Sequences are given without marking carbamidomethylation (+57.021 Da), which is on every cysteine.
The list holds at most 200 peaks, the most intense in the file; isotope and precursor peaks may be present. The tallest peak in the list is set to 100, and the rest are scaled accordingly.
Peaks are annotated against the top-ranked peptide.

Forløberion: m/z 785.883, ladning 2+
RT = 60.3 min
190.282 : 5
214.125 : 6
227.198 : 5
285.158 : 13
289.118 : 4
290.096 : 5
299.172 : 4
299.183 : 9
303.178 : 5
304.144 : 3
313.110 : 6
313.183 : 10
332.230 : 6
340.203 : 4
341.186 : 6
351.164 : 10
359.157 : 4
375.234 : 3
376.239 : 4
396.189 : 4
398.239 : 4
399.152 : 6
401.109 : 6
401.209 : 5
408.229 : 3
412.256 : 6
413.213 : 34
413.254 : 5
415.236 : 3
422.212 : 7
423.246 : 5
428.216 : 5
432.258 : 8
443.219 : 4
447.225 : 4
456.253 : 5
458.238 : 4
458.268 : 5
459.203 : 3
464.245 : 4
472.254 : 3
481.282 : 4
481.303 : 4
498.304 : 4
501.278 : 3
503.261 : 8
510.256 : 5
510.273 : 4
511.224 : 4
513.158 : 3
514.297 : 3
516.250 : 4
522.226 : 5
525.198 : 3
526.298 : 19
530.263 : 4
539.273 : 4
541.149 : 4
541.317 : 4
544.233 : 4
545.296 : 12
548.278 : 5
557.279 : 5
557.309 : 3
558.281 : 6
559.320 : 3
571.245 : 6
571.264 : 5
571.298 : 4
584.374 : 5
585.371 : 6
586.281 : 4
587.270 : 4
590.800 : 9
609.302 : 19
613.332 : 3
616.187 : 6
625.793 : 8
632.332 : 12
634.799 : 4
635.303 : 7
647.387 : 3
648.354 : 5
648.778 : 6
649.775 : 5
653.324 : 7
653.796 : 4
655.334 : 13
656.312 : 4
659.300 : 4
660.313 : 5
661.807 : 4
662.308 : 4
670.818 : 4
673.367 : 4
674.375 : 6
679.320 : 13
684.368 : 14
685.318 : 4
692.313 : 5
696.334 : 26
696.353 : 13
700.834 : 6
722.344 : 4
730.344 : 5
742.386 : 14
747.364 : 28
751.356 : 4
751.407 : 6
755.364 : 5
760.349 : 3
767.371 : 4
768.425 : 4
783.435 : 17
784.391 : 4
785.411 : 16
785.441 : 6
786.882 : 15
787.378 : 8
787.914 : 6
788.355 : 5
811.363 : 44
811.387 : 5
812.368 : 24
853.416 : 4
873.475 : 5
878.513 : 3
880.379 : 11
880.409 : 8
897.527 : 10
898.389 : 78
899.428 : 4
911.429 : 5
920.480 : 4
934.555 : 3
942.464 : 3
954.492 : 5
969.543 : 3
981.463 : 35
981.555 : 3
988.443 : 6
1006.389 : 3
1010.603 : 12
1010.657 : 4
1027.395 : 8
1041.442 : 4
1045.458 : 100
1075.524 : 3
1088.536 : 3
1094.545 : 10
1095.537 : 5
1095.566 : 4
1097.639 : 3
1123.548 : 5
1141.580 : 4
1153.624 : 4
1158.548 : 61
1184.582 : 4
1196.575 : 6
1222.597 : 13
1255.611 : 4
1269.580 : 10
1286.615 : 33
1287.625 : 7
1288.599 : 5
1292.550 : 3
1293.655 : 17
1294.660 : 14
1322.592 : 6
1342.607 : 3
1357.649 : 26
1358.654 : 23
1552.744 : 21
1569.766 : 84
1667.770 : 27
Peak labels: 375.234 (y3 +SIR), 609.302 (y5 +SM[Oxidation]), 696.334 (y6 +S), 811.363 (y7 +D), 898.389 (y8 +S), 1045.458 (y9 +F), 1158.548 (y10 +L), 1286.615 (y11 +Q), 1357.649 (y12 +A), 679.320 (y12++), 285.158 (b3 +NVA), 413.213 (b4 +Q), 526.298 (b5 +L), 673.367 (b6 +F), 632.332 (y6-CH4SO), 747.364 (y7-CH4SO), 880.379 (y8-H2O), 981.463 (y9-CH4SO), 1094.545 (y10-CH4SO), 571.264 (y10-NH3++), 1269.580 (y11-NH3), 634.799 (y11-H2O++), 635.303 (y11-NH3++), 670.818 (y12-NH3++), 396.189 (b4-NH3), 742.386 (b7-H2O), 498.304 (a5), 290.096 (internal-SDS), 299.172 (internal-VAQ), 412.256 (internal-VAQL), 812.368 (y7 M+1), 1287.625 (y11 M+1), 1358.654 (y12 M+1)
Proposed peptide: NVAQLFSDSSM[Oxidation]SIR
Chance of being right: 0.99
Modifications: oxidation on M11 | Elemental formula: C65H107N19O24S | Theoretical neutral mass: 1569.7457 Da | Explained intensity: 43% | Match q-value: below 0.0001 | Source protein: Uncharacterized protein (A0A8C9XQK7) | Protein positions: 314-327 | Observed mass: 1569.751 Da

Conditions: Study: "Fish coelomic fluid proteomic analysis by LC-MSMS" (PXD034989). Cleavage enzyme: trypsin. Analysis was carried out on timsTOF Pro.